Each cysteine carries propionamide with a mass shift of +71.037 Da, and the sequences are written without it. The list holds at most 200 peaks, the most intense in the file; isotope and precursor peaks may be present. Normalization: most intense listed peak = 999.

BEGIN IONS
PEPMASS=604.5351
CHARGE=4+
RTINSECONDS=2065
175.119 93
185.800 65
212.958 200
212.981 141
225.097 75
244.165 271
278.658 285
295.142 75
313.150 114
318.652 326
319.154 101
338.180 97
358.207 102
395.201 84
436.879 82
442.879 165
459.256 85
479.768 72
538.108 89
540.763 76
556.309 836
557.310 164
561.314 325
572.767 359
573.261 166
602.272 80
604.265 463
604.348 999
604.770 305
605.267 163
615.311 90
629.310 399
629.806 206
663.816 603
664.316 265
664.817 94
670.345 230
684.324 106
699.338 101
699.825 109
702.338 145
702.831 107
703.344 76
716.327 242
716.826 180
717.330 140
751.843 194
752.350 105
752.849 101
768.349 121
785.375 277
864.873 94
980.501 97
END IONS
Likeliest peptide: ISHGFSM(+15.99)RPDLCAQDNPTNPK (prob. 99%)
PTMs: oxidation on M7
Chemical formula: C101H159N31O34S2
Monoisotopic mass: 2414.1107 Da
Error: +0.2 ppm
Explained intensity: 43%
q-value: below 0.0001
From protein: 2-amino-3-carboxymuconate-6-semialdehyde decarboxylase (ACMSD, Q0II68)
Neutral mass: 2414.111 Da
Residues the ladder does not order: I1-H3, F5-S6, M7-D10, L11-C12, P20-K21
Peaks accounted for: 556.309 [y5], 629.310 [b6], 572.767 [b10^2], 278.658 [y5^2], 785.375 [y7], 244.165 [y2], 716.327 [b12^2], 670.345 [y6], 751.843 [b13^2], 716.826 [b12^2 iso1], 557.310 [y5 iso1], 717.330 [b12^2 iso2], 768.349 [y7-NH3], 313.150 [NPT internal], 752.350 [b13^2 iso1], 358.207 [y3], 752.849 [b13^2 iso2], 338.180 [b3], 864.873 [b15-NH3^2], 459.256 [y4], 395.201 [b4], 225.097 [SH internal]

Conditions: Material from Bos taurus was analysed. Conditions of this sample: strain: German Holstein; material: kidney cortex and medulla; medium: total mixed ration, 15% crude protein. The protease used was trypsin. Acquired on Q Exactive HF.